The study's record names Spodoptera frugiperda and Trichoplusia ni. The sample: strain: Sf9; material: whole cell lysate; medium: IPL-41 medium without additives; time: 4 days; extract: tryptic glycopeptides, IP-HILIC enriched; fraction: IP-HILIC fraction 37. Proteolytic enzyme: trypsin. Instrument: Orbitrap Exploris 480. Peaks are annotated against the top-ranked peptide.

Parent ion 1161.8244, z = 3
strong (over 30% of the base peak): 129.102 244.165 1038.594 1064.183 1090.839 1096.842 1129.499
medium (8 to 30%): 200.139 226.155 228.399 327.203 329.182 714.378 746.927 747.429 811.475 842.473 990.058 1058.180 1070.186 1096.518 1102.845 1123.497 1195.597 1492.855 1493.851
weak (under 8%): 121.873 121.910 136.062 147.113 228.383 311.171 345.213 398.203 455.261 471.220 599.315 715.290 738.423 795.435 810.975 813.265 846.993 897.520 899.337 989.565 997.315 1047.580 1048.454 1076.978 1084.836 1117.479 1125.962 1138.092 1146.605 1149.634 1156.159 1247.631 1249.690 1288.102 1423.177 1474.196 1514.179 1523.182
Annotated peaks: 129.102 [y1-H2O] | 244.165 [y2] | 1038.594 [y10] | 714.378 [y7] | 747.429 [y14++ M+1] | 1493.851 [y14 M+1] | 746.927 [y14++] | 1492.855 [y14] | 226.155 [y2-H2O] | 200.139 [b2] | 811.475 [y15++ M+1] | 329.182 [b3] | 842.473 [y8] | 327.203 [y3-H2O] | 1149.634 [y11-NH3] | 147.113 [y1] | 345.213 [y3] | 810.975 [y15++] | 398.203 [b4-H3PO4] | 455.261 [internal PTKQ] | 989.565 [y19++] | 599.315 [y6-H2O] | 997.315 [b9-H3PO4] | 1156.159 [p-NH3+++] | 471.220 [internal PSNAT] | 311.171 [b3-H2O] | 715.290 [b7-H3PO4] | 813.265 [b7]
Candidates, best first: {"KAES(ph)SDDS(ph)DS(ph)EDNATAKPTKQPVKPSNATPK": "40%", "KAESS(ph)DDS(ph)DS(ph)EDNATAKPTKQPVKPSNATPK": "35%"}